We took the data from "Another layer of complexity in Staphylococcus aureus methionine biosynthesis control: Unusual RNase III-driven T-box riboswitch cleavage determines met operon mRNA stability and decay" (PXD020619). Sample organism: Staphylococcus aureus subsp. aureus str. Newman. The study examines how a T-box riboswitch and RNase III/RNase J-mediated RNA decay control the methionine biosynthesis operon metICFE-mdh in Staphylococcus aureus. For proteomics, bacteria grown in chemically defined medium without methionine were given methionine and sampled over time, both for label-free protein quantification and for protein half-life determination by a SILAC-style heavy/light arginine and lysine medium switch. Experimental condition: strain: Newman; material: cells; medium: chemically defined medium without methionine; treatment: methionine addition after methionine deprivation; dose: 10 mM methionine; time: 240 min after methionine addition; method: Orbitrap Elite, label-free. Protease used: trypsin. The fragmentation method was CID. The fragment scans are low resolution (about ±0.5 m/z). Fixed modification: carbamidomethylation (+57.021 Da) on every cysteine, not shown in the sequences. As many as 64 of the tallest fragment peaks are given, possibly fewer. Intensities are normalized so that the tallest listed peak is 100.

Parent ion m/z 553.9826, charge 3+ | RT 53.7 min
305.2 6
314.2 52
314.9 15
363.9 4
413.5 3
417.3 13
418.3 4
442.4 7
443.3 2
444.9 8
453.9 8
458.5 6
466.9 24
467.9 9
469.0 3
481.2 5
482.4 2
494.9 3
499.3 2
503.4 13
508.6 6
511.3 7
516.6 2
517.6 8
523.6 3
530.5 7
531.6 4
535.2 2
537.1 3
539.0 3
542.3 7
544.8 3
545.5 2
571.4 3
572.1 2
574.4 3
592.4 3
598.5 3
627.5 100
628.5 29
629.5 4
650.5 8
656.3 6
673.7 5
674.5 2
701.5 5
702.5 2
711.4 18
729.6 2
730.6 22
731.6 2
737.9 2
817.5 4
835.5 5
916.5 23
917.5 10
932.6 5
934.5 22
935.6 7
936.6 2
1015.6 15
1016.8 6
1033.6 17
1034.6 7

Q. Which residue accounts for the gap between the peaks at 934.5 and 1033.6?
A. The two peaks differ by 99.1; this matches valine (V), residue mass 99.1.

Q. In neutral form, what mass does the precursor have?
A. 1658.926 Da; that is (m/z − 1.00728) times 3.

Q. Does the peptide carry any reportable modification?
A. No.

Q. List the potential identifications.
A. {"EGYLEKDVVPIAAKK": "99%"}

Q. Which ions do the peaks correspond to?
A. 314.2 y6(2+) or y9(3+) | 363.9 y7(2+) | 413.5 y8(2+) | 417.3 y4 | 530.5 y5 | 592.4 b5 | 627.5 y6 | 628.5 y6 iso1 | 835.5 b7 | 916.5 b8-H2O | 917.5 b8-H2O iso1 | 934.5 b8 | 935.6 b8 iso1 | 1015.6 b9-H2O | 1016.8 b9-H2O iso1 | 1033.6 b9 | 1034.6 b9 iso1

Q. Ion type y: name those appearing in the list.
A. y4, y5, y6, y7 and y8.

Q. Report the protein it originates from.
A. DUF2188 domain-containing protein (NWMN_2406, A0A0H3KIU5), residues 57 to 71.